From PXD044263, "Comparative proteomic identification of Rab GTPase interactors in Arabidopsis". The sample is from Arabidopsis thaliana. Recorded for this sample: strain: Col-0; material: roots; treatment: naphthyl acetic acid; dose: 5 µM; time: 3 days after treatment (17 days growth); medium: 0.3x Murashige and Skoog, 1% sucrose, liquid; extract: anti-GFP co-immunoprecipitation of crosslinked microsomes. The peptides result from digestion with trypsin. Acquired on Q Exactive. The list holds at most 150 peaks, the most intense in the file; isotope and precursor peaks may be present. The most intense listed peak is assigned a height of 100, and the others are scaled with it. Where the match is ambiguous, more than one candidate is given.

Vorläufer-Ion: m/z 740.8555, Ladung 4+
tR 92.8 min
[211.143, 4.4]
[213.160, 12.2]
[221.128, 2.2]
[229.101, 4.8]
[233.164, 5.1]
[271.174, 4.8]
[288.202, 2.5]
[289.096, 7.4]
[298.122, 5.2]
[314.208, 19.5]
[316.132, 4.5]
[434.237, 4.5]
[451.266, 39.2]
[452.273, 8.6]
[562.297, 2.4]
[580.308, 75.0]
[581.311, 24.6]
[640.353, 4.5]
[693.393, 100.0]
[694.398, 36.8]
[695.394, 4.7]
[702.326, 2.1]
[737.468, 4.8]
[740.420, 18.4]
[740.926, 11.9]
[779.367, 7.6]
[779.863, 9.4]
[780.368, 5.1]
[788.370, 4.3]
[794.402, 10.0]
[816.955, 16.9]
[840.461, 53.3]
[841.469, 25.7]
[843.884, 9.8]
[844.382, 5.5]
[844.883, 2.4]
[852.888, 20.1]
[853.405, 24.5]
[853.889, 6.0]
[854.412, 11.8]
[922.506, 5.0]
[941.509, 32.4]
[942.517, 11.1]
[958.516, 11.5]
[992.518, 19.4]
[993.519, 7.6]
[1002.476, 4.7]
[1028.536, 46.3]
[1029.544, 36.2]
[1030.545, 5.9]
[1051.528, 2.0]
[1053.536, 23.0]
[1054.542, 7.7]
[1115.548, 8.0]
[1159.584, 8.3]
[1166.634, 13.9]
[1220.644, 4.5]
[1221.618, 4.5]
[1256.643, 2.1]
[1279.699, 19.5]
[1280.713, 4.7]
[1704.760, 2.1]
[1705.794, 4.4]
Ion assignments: y5 = 693.393, y4 = 580.308, y6 = 840.461, y8 = 1028.536, y3 = 451.266, y5 isotope = 694.398, y8 isotope = 1029.544, y7 = 941.509, y6 isotope = 841.469, y4 isotope = 581.311, b14++ = 852.888, b2 = 213.160, y7 isotope = 942.517, b14-H2O++ = 843.884, b13-NH3++ = 779.863, y3 isotope = 452.273, y9 = 1159.584, b9 = 1115.548, b13-H2O++ = 779.367, C(cam)Q internal = 289.096, y8 2nd isotope = 1030.545, b14-H2O++ isotope = 844.382, PMS-H2O internal = 298.122, b13-NH3++ isotope = 780.368, PM internal = 229.101, y2-NH3 = 271.174, b8 = 1002.476, PMS internal = 316.132, y3-NH3 = 434.237, b13++ = 788.370, y2 = 288.202, y4-H2O = 562.297, b14-H2O++ 2nd isotope = 844.883, b11++ = 702.326, b14 = 1704.760, y10 = 1256.643
Best hit: LVDDYKHMLC(cam)QATEPMSTFLEYIR 99%
Mods: carbamidomethylation on C10 | Molecular formula: C131H202N32O40S3 | Matched intensity: 70% | Backbone bonds with an ion: 14 of 23 | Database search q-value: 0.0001